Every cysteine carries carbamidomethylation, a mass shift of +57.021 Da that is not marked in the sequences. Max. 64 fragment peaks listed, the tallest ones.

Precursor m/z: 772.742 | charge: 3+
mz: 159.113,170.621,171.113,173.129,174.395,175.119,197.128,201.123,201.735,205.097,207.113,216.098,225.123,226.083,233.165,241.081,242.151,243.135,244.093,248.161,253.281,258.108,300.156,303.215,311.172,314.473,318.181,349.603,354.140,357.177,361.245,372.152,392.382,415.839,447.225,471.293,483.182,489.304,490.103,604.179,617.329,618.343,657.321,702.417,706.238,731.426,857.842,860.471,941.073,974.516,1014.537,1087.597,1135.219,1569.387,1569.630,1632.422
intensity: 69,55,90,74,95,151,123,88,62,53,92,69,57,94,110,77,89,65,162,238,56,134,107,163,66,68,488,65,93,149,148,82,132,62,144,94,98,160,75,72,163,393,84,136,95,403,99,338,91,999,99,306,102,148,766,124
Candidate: IGFIEGIQENQINEIEQLTK - very strong
Modifications: none
Calculated mass: 2315.2009 Da
Matched intensity: 59%
Residues the ladder does not order: I1-G2, I4-G6, I7-Q11, T19-K20
Peak labels: 171.113: b(2), 205.097: int. GF, 216.098: int. EN-CO, 225.123: int. IE-H2O, 226.083: int. EN-H2O, 242.151: int. IQ, 243.135: int. IE, 244.093: int. EN, 248.161: y(2), 258.108: int. QE, 300.156: int. IEG, 318.181: b(3), 354.140: int. QEN-H2O, 357.177: int. INE, 361.245: y(3), 372.152: int. QEN, 447.225: int. GFIE, 471.293: y(4)-H2O, 489.304: y(4), 617.329: b(6), 618.343: y(5), 731.426: y(6), 860.471: y(7), 974.516: y(8), 1087.597: y(9)

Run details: organism=Schistosoma mansoni. Proteolysis: trypsin.